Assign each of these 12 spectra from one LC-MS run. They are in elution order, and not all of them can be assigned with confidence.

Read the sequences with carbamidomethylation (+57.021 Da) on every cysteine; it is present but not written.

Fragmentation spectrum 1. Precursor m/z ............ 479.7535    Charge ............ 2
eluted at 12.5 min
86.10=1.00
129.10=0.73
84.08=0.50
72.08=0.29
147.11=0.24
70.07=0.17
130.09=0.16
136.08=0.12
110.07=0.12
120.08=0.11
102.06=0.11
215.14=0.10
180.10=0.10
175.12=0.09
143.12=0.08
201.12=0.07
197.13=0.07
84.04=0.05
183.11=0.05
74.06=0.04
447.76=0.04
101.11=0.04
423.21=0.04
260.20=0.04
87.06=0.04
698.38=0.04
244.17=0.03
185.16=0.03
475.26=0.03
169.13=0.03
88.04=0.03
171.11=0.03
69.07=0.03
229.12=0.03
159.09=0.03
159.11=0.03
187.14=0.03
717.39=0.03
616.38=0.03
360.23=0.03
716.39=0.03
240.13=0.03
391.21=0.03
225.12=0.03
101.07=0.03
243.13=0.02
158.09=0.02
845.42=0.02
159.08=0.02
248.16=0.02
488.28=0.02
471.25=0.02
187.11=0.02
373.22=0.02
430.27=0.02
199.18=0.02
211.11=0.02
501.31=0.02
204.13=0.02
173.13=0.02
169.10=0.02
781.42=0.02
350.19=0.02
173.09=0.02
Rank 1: IM[+15.9949]EHATIK
Chance of being right: 0.98
Modified residues: oxidation on M2
Molecular formula: C41H71N11O13S
Precursor mass error: -3.0 ppm
Species: Acetivibrio thermocellus
Measured neutral mass: 957.492 Da
Fragment annotation: immonium T at 74.06 | immonium E-H2O at 84.04 | immonium K-NH3 at 84.08 | immonium L/I at 86.10 | immonium K at 101.11 | immonium E at 102.06 | immonium H at 110.07 | y1-H2O at 129.10 | y1-NH3 at 130.09 | y1 at 147.11 | b2-CH4SO at 197.13 | y2 at 260.20 | y7-CH4SO++ at 391.21 | y7++ at 423.21 | precursor-CH4SO++ at 447.76 | y6 at 698.38 | y7-CH4SO at 781.42 | y7 at 845.42

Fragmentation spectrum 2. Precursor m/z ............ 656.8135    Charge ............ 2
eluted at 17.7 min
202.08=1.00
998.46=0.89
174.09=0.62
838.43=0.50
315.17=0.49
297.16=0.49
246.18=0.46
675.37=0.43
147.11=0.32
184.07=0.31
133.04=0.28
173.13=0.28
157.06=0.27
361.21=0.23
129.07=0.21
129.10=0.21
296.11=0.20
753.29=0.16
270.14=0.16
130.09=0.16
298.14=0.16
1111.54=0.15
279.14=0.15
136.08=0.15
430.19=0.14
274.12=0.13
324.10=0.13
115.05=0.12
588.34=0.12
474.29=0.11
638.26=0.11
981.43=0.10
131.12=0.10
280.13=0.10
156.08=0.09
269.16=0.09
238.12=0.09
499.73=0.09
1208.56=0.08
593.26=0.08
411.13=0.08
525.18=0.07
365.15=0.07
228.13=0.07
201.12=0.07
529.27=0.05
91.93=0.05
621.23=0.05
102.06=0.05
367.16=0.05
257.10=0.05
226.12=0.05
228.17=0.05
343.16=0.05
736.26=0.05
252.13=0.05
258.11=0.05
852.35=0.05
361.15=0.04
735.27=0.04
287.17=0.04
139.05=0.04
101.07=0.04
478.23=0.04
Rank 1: NSICYSNLDVK
Chance of being right: 0.99
Modified residues: only the fixed ones
Molecular formula: C55H89N15O20S
Precursor mass error: -0.3 ppm
Species: Acetivibrio thermocellus
Measured neutral mass: 1311.612 Da
Fragment annotation: y1-H2O at 129.10 | y1-NH3 at 130.09 | immonium C(cam) at 133.04 | immonium Y at 136.08 | y1 at 147.11 | internal SI-CO at 173.13 | a2 at 174.09 | b2-H2O at 184.07 | internal SI at 201.12 | b2 at 202.08 | internal NL at 228.13 | y2-H2O at 228.17 | y2 at 246.18 | internal IC at 274.12 | a3 at 287.17 | internal CY-CO at 296.11 | b3-H2O at 297.16 | b3-NH3 at 298.14 | b3 at 315.17 | internal CY at 324.10 | internal NLD at 343.16 | internal SIC at 361.15 | y3 at 361.21 | internal YSN at 365.15 | internal CYS at 411.13 | internal SNLD at 430.19 | y4 at 474.29 | internal YSNL at 478.23 | y8++ at 499.73 | internal CYSN at 525.18 | y5 at 588.34 | b5-NH3 at 621.23 | b5 at 638.26 | y6 at 675.37 | y7 at 838.43 | y8-NH3 at 981.43 | y8 at 998.46 | y9 at 1111.54

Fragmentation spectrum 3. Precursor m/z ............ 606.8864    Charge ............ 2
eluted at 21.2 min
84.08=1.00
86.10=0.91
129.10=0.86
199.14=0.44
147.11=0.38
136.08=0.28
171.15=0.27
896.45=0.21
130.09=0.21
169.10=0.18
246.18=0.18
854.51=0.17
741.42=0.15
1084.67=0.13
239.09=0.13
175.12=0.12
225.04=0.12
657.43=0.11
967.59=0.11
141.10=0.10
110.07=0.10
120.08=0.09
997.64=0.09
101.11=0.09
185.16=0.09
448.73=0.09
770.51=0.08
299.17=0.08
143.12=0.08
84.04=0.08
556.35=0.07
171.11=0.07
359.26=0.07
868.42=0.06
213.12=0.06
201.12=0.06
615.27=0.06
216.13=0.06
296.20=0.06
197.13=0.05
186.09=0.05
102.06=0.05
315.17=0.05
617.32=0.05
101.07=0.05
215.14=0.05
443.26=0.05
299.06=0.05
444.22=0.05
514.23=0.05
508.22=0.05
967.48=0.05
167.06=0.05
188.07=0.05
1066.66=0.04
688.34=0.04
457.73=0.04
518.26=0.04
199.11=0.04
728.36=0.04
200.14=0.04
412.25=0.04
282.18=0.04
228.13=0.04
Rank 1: KSGGLIGQILVK
Chance of being right: 0.99
Modified residues: none
Molecular formula: C55H101N15O15
Precursor mass error: -1.6 ppm
Species: Acetivibrio thermocellus
Measured neutral mass: 1211.758 Da
Fragment annotation: immonium Q-NH3 at 84.04 | immonium K-NH3 at 84.08 | immonium L/I at 86.10 | immonium Q at 101.07 | a1 at 101.11 | y1-H2O at 129.10 | y1-NH3 at 130.09 | y1 at 147.11 | b2-NH3 at 199.11 | b2 at 216.13 | internal GGL at 228.13 | y2 at 246.18 | internal IGQ at 299.17 | internal SGGL at 315.17 | y3 at 359.26 | internal LIGQ at 412.25 | b5 at 443.26 | b6 at 556.35 | y6 at 657.43 | b8 at 741.42 | y7 at 770.51 | b9 at 854.51 | b10 at 967.59 | y10 at 997.64 | b11 at 1066.66 | y11 at 1084.67

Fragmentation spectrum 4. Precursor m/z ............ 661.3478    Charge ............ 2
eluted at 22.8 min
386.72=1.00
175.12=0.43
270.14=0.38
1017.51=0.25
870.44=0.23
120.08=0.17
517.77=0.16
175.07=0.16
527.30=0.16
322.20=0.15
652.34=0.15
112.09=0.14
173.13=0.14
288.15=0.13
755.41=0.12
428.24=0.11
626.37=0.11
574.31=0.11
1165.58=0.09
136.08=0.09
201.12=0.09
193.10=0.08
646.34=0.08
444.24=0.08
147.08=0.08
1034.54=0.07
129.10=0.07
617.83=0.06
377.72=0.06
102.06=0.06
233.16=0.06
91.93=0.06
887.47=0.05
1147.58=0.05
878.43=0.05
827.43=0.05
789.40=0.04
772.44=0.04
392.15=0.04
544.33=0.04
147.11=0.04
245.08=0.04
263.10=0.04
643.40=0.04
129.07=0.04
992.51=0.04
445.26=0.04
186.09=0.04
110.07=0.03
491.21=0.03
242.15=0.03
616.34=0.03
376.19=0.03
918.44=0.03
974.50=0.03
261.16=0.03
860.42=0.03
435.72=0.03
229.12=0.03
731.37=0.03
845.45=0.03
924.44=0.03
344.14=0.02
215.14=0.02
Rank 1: SSIFDEVVNRR
Chance of being right: 0.99
Modified residues: none
Molecular formula: C56H92N18O19
Precursor mass error: +1.8 ppm
Species: Acetivibrio thermocellus
Measured neutral mass: 1320.681 Da
Fragment annotation: immonium E at 102.06 | immonium R-NH3 at 112.09 | immonium F at 120.08 | a2 at 147.08 | internal SI-CO at 173.13 | b2 at 175.07 | y1 at 175.12 | internal SI at 201.12 | internal EV at 229.12 | internal IF-CO at 233.16 | internal DE at 245.08 | internal IF at 261.16 | internal FD at 263.10 | b3-H2O at 270.14 | b3 at 288.15 | y5++ at 322.20 | internal DEV at 344.14 | internal IFD at 376.19 | y6-H2O++ at 377.72 | y6++ at 386.72 | internal FDE at 392.15 | y3-NH3 at 428.24 | y7-NH3++ at 435.72 | y7++ at 444.24 | y3 at 445.26 | internal FDEV at 491.21 | y8++ at 517.77 | y4-NH3 at 527.30 | y4 at 544.33 | y9++ at 574.31 | y10++ at 617.83 | y5-NH3 at 626.37 | y5 at 643.40 | precursor-H2O++ at 652.34 | y6-NH3 at 755.41 | y6 at 772.44 | y7-NH3 at 870.44 | y7 at 887.47 | y8-NH3 at 1017.51 | y8 at 1034.54 | b10 at 1147.58

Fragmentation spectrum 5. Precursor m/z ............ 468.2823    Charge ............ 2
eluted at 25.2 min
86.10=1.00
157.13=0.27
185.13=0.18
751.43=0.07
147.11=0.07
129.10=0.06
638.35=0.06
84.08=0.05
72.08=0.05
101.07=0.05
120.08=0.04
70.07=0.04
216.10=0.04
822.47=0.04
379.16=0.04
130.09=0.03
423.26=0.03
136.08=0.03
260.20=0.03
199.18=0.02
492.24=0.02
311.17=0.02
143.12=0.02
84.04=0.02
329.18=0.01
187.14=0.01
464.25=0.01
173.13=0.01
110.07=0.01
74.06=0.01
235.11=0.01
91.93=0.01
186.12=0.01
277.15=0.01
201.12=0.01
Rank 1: LALSQYLK
Chance of being right: 0.99
Modified residues: none
Molecular formula: C44H74N10O12
Precursor mass error: +1.4 ppm
Species: Acetivibrio thermocellus
Measured neutral mass: 934.550 Da
Fragment annotation: immonium Q-NH3 at 84.04 | immonium K-NH3 at 84.08 | immonium L/I at 86.10 | immonium Q at 101.07 | y1-H2O at 129.10 | y1-NH3 at 130.09 | immonium Y at 136.08 | y1 at 147.11 | a2 at 157.13 | internal LS-CO at 173.13 | b2 at 185.13 | internal LS at 201.12 | internal SQ at 216.10 | y2 at 260.20 | internal YL at 277.15 | internal LSQ-H2O at 311.17 | internal LSQ at 329.18 | internal SQY at 379.16 | y3 at 423.26 | internal LSQY at 492.24 | y5 at 638.35 | y6 at 751.43 | y7 at 822.47

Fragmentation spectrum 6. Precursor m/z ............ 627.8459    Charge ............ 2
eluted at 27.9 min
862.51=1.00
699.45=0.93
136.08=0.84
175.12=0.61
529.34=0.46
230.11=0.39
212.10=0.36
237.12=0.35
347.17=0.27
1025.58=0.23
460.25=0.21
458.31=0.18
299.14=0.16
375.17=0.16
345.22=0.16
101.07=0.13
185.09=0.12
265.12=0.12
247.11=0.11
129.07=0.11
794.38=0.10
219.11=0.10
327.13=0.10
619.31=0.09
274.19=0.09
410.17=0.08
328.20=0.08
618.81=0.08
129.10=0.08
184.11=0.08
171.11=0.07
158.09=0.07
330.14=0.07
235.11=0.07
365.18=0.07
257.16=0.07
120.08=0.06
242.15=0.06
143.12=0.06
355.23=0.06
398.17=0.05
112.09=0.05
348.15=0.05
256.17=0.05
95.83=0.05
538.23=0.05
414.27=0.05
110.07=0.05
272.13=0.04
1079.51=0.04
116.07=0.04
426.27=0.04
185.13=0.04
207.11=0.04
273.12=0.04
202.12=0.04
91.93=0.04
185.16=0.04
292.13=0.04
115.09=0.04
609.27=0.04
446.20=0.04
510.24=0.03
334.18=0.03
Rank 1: GATYYAVALAVR
Chance of being right: 0.99
Modified residues: none
Molecular formula: C58H91N15O16
Precursor mass error: +0.3 ppm
Measured neutral mass: 1253.677 Da
Fragment annotation: a2 at 101.07 | immonium R-NH3 at 112.09 | b2 at 129.07 | immonium Y at 136.08 | internal AV-CO at 143.12 | y1-NH3 at 158.09 | internal AV at 171.11 | y1 at 175.12 | internal AL at 185.13 | a3 at 202.12 | internal YA-CO at 207.11 | b3-H2O at 212.10 | b3 at 230.11 | internal YA at 235.11 | internal TY-CO at 237.12 | internal AVA at 242.15 | internal TY-H2O at 247.11 | internal ALA at 256.17 | y2-NH3 at 257.16 | internal TY at 265.12 | y2 at 274.19 | internal YY-CO at 299.14 | internal YY at 327.13 | y3-NH3 at 328.20 | internal YAV at 334.18 | y3 at 345.22 | internal AVAL at 355.23 | b4-H2O at 375.17 | internal YYA at 398.17 | y4 at 458.31 | y5 at 529.34 | b5-H2O at 538.23 | b6-H2O at 609.27 | y7 at 699.45 | y8 at 862.51 | y9 at 1025.58

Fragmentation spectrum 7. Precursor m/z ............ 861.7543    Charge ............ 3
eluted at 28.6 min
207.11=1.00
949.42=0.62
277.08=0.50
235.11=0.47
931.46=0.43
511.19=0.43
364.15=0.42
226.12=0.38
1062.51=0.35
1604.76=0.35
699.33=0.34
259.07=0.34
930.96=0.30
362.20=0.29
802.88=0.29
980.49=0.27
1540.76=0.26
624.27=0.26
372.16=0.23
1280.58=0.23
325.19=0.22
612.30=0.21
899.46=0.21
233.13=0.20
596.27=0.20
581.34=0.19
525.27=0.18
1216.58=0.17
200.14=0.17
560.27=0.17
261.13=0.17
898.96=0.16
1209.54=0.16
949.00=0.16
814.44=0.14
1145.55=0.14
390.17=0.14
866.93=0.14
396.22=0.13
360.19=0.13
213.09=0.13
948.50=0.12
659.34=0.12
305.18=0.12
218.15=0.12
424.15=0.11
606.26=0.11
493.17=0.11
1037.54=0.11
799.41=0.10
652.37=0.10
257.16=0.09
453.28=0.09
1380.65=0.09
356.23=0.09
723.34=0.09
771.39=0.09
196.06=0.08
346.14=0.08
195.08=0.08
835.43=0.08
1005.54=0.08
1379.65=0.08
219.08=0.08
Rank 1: SFEM[+15.9949]LVGAKPQVAM[+15.9949]LSYSSYGSAK
Chance of being right: 0.99
Modified residues: oxidation on M4 and oxidation on M14
Molecular formula: C114H179N27O37S2
Precursor mass error: +0.5 ppm
Species: Acetivibrio thermocellus
Measured neutral mass: 2582.241 Da
Fragment annotation: y2-H2O at 200.14 | a2 at 207.11 | y2 at 218.15 | internal AM[+15.9949] at 219.08 | internal PQ at 226.12 | internal M[+15.9949]L-CO at 233.13 | b2 at 235.11 | internal GAK at 257.16 | internal EM[+15.9949]-H2O at 259.07 | internal M[+15.9949]L at 261.13 | internal EM[+15.9949] at 277.08 | y3 at 305.18 | internal PQV at 325.19 | b3-H2O at 346.14 | internal VGAK at 356.23 | internal M[+15.9949]LV at 360.19 | y4 at 362.20 | b3 at 364.15 | internal EM[+15.9949]L-H2O at 372.16 | internal EM[+15.9949]L at 390.17 | internal PQVA at 396.22 | internal FEM[+15.9949] at 424.15 | internal KPQV at 453.28 | b4-H2O at 493.17 | b4 at 511.19 | y5 at 525.27 | b5-CH4SO at 560.27 | y11-H2O++ at 596.27 | b5-H2O at 606.26 | y6 at 612.30 | b5 at 624.27 | b6-CH4SO at 659.34 | y7 at 699.33 | b6 at 723.34 | y15++ at 802.88 | y16++ at 866.93 | y18-CH4SO++ at 898.96 | y18-CH4SO++ M+1 at 899.46 | y18++ at 930.96 | y18++ M+1 at 931.46 | y19-CH4SO++ at 948.50 | y19-CH4SO++ M+1 at 949.00 | y9 at 949.42 | y19++ at 980.49 | y10 at 1062.51 | y11-CH4SO at 1145.55 | y11 at 1209.54 | y12-CH4SO at 1216.58 | y12 at 1280.58 | y13 at 1379.65 | y13 M+1 at 1380.65 | y15-CH4SO at 1540.76 | y15 at 1604.76

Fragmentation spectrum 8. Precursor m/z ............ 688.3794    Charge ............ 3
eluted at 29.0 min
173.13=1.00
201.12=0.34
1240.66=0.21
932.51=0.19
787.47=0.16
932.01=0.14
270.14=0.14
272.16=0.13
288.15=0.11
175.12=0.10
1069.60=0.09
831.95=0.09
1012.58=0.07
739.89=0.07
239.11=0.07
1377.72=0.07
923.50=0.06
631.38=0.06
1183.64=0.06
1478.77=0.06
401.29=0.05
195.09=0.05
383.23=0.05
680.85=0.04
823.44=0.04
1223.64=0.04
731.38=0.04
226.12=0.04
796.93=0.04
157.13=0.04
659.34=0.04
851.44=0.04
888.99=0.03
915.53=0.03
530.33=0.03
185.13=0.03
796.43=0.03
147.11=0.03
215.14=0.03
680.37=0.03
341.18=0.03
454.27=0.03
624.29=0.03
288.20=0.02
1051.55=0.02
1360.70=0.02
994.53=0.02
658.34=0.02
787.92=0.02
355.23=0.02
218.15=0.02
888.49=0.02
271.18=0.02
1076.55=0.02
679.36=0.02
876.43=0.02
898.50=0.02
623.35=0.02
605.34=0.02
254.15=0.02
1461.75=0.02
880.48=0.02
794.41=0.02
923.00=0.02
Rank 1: SISLAITHGNGPQVGTELLR
Chance of being right: 0.99
Modified residues: none
Molecular formula: C89H151N27O29
Precursor mass error: -0.4 ppm
Species: Coprothermobacter proteolyticus
Measured neutral mass: 2062.116 Da
Fragment annotation: internal LA-CO at 157.13 | a2 at 173.13 | y1 at 175.12 | internal LA at 185.13 | internal HG at 195.09 | b2 at 201.12 | internal IT at 215.14 | internal PQ at 226.12 | internal TH at 239.11 | internal SLA-H2O at 254.15 | b3-H2O at 270.14 | y2-NH3 at 271.18 | internal SLA at 272.16 | b3 at 288.15 | y2 at 288.20 | b4-H2O at 383.23 | y3 at 401.29 | b5-H2O at 454.27 | y4 at 530.33 | y5 at 631.38 | y13-NH3++ at 680.85 | y14-NH3++ at 731.38 | y14++ at 739.89 | y7 at 787.47 | y15-NH3++ at 787.92 | y15++ at 796.43 | y15++ M+1 at 796.93 | y16-NH3++ at 823.44 | y16++ at 831.95 | b9 at 880.48 | y17++ at 888.49 | y17++ M+1 at 888.99 | y8-NH3 at 898.50 | y8 at 915.53 | y18-H2O++ at 923.00 | y18-NH3++ at 923.50 | y18++ at 932.01 | y18++ M+1 at 932.51 | b10 at 994.53 | y9 at 1012.58 | b11 at 1051.55 | y10 at 1069.60 | y11 at 1183.64 | y12-NH3 at 1223.64 | y12 at 1240.66 | y13-NH3 at 1360.70 | y13 at 1377.72 | y14-NH3 at 1461.75 | y14 at 1478.77

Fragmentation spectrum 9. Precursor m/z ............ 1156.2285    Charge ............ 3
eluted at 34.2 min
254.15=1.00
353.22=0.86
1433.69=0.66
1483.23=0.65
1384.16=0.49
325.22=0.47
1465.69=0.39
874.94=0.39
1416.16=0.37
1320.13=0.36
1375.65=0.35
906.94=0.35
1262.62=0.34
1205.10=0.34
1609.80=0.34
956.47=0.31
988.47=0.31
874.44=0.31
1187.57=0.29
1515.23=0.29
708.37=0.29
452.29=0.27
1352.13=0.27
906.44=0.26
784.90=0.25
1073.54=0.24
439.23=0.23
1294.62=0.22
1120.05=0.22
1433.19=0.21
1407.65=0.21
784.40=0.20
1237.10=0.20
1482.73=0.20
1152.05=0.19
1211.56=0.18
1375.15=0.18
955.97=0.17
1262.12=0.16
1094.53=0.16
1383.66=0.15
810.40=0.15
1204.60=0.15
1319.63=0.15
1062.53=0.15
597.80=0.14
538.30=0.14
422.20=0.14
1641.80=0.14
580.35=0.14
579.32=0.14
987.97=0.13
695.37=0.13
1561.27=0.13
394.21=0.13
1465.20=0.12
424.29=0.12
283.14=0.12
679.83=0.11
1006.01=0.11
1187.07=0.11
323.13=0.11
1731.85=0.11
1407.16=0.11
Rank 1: NAPGVVVQDDVANNVYPM[+15.9949]PIYASGRDETFVGR
Chance of being right: 0.90
Modified residues: oxidation on M18
Molecular formula: C151H232N42O50S
Precursor mass error: +0.4 ppm
Species: Acetivibrio thermocellus
Measured neutral mass: 3465.664 Da
Fragment annotation: b3 at 283.14 | b4-NH3 at 323.13 | b5-NH3 at 422.20 | b5 at 439.23 | b6 at 538.30 | y5 at 579.32 | y11++ at 597.80 | y6 at 708.37 | y14++ at 784.40 | y14++ M+1 at 784.90 | y16-CH4SO++ at 874.44 | y16-CH4SO++ M+1 at 874.94 | y16++ at 906.44 | y16++ M+1 at 906.94 | y17-CH4SO++ at 955.97 | y17-CH4SO++ M+1 at 956.47 | y17++ at 987.97 | y17++ M+1 at 988.47 | y30+++ at 1094.53 | y21++ at 1187.07 | y21++ M+1 at 1187.57 | b14-H2O at 1375.65 | y25-NH3++ at 1407.16 | y25-NH3++ M+1 at 1407.65 | y26-CH4SO++ at 1433.19 | y26-CH4SO++ M+1 at 1433.69 | y26++ at 1465.20 | y26++ M+1 at 1465.69

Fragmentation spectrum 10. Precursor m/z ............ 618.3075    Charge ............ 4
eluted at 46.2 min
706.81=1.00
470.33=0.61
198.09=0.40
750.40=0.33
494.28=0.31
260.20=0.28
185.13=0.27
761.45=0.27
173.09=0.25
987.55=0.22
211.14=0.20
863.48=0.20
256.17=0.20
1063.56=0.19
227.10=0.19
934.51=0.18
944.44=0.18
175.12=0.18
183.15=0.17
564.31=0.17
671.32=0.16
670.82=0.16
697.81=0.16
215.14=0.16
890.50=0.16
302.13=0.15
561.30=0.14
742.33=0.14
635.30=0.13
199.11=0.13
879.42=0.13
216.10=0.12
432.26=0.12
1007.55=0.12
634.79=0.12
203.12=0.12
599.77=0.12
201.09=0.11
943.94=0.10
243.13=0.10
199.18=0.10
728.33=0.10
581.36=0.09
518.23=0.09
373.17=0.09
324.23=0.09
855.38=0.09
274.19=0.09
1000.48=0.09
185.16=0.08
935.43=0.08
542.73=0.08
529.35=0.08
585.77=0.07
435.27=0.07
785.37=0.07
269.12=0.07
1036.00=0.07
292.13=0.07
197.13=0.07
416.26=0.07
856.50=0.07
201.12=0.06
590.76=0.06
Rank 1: ENAVSFLEEHPETLAEIESAVR
Chance of being right: 0.60
Measured neutral mass: 2469.201 Da
Fragment annotation: y1 at 175.12 | a2 at 216.10 | y2 at 274.19 | y4 at 432.26 | y9++ at 494.28 | y5 at 561.30 | b13++ at 742.33 | y9 at 987.55

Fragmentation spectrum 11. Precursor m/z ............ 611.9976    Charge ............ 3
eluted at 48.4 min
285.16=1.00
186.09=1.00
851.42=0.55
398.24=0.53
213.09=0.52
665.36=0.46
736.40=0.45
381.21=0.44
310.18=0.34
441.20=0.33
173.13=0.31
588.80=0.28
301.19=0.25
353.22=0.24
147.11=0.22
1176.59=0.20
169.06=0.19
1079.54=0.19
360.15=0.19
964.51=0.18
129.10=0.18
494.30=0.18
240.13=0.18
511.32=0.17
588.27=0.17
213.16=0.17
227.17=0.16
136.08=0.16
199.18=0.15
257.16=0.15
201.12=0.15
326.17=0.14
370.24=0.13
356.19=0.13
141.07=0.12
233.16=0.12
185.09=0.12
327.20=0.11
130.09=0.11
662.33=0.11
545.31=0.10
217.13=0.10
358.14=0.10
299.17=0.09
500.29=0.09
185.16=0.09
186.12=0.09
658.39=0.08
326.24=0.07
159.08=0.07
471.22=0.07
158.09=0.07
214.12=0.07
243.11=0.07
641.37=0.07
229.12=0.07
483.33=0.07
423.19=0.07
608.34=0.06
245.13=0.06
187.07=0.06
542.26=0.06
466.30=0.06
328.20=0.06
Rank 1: ANVLIFPDLDAGNIAYK
Chance of being right: 0.99
Modified residues: none
Molecular formula: C85H132N20O25
Precursor mass error: +2.0 ppm
Species: Acetivibrio thermocellus
Measured neutral mass: 1832.971 Da
Fragment annotation: y1-H2O at 129.10 | y1-NH3 at 130.09 | immonium Y at 136.08 | y1 at 147.11 | a2 at 158.09 | internal DA-CO at 159.08 | b2-NH3 at 169.06 | internal PD-CO at 185.09 | internal VL-CO at 185.16 | b2 at 186.09 | internal NV-CO at 186.12 | internal DA at 187.07 | internal LI-CO at 199.18 | internal DL-CO at 201.12 | internal PD at 213.09 | internal VL at 213.16 | internal NV at 214.12 | internal FP-CO at 217.13 | internal LI at 227.17 | internal DL at 229.12 | internal AGN at 243.11 | internal FP at 245.13 | a3 at 257.16 | b3 at 285.16 | internal NIA at 299.17 | y2 at 310.18 | internal PDL at 326.17 | internal VLI at 326.24 | internal NVL at 327.20 | internal AGNI at 356.19 | internal DAGN at 358.14 | internal FPD at 360.15 | a4 at 370.24 | y3 at 381.21 | b4 at 398.24 | internal PDLD at 441.20 | a5 at 483.33 | y4 at 494.30 | b5 at 511.32 | y11++ at 588.80 | y5 at 608.34 | b6-NH3 at 641.37 | b6 at 658.39 | y12++ at 662.33 | y6 at 665.36 | y7 at 736.40 | y8 at 851.42 | y9 at 964.51 | y10 at 1079.54 | y11 at 1176.59

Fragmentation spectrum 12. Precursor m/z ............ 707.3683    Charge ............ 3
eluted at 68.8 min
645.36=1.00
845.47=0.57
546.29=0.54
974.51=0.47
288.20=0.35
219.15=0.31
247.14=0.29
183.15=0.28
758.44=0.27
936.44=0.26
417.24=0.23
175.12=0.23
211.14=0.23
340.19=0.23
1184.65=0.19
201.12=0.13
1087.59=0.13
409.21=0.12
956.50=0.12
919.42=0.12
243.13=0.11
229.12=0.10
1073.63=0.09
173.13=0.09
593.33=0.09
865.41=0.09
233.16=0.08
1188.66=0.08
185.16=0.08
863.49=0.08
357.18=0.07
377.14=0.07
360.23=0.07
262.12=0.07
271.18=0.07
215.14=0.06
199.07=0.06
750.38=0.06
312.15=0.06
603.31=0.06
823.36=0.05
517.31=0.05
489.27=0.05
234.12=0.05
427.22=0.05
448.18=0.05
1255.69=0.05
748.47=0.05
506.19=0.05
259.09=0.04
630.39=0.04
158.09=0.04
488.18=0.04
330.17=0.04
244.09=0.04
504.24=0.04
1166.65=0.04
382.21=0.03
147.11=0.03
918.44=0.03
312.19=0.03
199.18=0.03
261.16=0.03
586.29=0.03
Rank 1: VFIENFDAPLESLVEELR
Chance of being right: 0.99
Modified residues: none
Molecular formula: C97H150N22O31
Precursor mass error: -0.3 ppm
Species: Acetivibrio thermocellus
Measured neutral mass: 2119.083 Da
Fragment annotation: y1-NH3 at 158.09 | internal SL-CO at 173.13 | y1 at 175.12 | internal PL-CO at 183.15 | internal SL at 201.12 | internal PL at 211.14 | internal IE-CO at 215.14 | a2 at 219.15 | internal VE at 229.12 | internal FI-CO at 233.16 | internal NF-CO at 234.12 | internal IE at 243.13 | internal EN at 244.09 | b2 at 247.14 | internal EE at 259.09 | internal FI at 261.16 | internal NF at 262.12 | y2-NH3 at 271.18 | y2 at 288.20 | internal LES-H2O at 312.15 | internal LES at 330.17 | internal PLE at 340.19 | internal IEN at 357.18 | b3 at 360.23 | internal NFD at 377.14 | y3 at 417.24 | internal PLES at 427.22 | internal NFDA at 448.18 | b4 at 489.27 | internal FIEN at 504.24 | internal ENFD at 506.19 | y4 at 546.29 | b5-NH3 at 586.29 | b5 at 603.31 | y5 at 645.36 | b6 at 750.38 | y6 at 758.44 | y7 at 845.47 | b7 at 865.41 | b8-H2O at 918.44 | b8-NH3 at 919.42 | b8 at 936.44 | y8-H2O at 956.50 | y8 at 974.51 | y9 at 1087.59 | y10-H2O at 1166.65 | y10 at 1184.65 | y11 at 1255.69
Another precursor seems to contribute: ILDPIDYILALR (2+, m/z 707.92): y6 at 748.47 | y7 at 863.49 | y9 at 1073.63 | y10 at 1188.66

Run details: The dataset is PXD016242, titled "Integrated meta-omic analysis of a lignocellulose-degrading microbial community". Cleaved with trypsin. Instrument: Q Exactive (fragmentation by HCD).